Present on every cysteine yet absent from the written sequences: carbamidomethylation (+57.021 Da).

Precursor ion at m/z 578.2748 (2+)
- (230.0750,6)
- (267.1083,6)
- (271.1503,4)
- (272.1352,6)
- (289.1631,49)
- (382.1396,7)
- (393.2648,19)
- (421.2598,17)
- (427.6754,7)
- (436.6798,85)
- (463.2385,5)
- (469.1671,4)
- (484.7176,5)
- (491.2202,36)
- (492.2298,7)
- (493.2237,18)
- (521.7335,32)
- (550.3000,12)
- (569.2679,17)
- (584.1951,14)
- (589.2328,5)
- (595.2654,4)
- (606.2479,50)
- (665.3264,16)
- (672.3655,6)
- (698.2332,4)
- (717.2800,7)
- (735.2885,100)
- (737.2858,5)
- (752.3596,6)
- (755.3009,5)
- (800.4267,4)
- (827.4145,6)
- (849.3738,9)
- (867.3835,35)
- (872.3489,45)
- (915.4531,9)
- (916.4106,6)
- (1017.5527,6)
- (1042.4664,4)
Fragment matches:
int(HE)	267.1083
y2-H2O	271.1503
y2-NH3	272.1352
y2	289.1631
int(HED)	382.1396
a4	393.2648
b4	421.2598
y7-H2O++	427.6754
y7++	436.6798
int(HEDS)	469.1671
y4	491.2202
y8++	493.2237
y9++	521.7335
b5	550.3000
precursor-H2O++	569.2679
y5-NH3	589.2328
y5	606.2479
b6	665.3264
y6-H2O	717.2800
y6	735.2885
b7	752.3596
b8-H2O	849.3738
b8	867.3835
y7	872.3489
y9	1042.4664
Match: LGIHEDSN[Deamidated]NR, secure
Modified residues: deamidation on N8; Calculated monoisotopic mass: 1154.5316 Da; Error: +3.0 ppm; Explained intensity: 86%; Bond coverage: 8 of 9; Neutral mass: 1154.535 Da; Residues the ladder does not order: N9-R10

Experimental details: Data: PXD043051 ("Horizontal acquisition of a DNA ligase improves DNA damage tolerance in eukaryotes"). Taxon: Adineta vaga. Conditions of this sample: material: whole animal soluble protein extract. Proteins were cut into peptides with trypsin. The measurements were made on timsTOF Pro.